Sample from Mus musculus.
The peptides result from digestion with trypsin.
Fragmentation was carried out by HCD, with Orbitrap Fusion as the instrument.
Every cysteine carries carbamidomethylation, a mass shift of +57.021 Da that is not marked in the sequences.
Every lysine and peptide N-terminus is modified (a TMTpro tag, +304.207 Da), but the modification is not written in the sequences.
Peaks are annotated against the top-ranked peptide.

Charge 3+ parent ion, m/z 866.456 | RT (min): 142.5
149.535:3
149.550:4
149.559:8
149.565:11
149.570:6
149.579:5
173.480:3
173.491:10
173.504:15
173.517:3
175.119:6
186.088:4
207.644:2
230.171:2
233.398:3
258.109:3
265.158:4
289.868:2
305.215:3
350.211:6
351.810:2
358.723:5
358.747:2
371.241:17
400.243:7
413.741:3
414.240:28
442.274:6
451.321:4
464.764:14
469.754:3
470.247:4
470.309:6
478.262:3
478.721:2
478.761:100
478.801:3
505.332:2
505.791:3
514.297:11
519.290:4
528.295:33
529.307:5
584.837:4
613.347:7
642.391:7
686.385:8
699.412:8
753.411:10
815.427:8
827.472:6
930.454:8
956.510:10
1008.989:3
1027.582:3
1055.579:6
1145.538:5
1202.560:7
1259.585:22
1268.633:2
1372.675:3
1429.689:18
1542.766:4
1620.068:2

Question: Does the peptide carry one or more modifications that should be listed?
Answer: None.

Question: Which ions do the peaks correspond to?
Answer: 175.12: y1 | 371.24: y3 | 470.31: y4 | 686.39: y6 | 815.43: y7 | 930.45: y8 | 1145.54: y10 | 1202.56: y11 | 1259.59: y12 | 1372.68: y13 | 1429.69: y14 | 1542.77: y15 | 442.27: b1 | 529.31: b2 | 265.16: b2²⁺ | 642.39: b3 | 699.41: b4 | 350.21: b4²⁺ | 827.47: b5 | 414.24: b5²⁺ | 956.51: b6 | 478.76: b6²⁺ | 1055.58: b7 | 528.30: b7²⁺ | 584.84: b8²⁺ | 613.35: b9²⁺ | 469.75: b6-H2O²⁺ | 470.25: b6-NH3²⁺ | 519.29: b7-H2O²⁺ | 1027.58: a7 | 186.09: internal-GQ | 258.11: internal-QE | 305.22: whole tag

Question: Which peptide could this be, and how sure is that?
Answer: HSLGQEVIGIGGSQDESEVPVR
P(correct): 99%

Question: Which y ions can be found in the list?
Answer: y1, y3, y4, y6, y7, y8, y10, y11, y12, y13, y14 and y15.

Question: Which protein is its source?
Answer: 182 kDa tankyrase-1-binding protein (Tnks1bp1, P58871), residues 795 to 816.

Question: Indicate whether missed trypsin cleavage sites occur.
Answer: None present.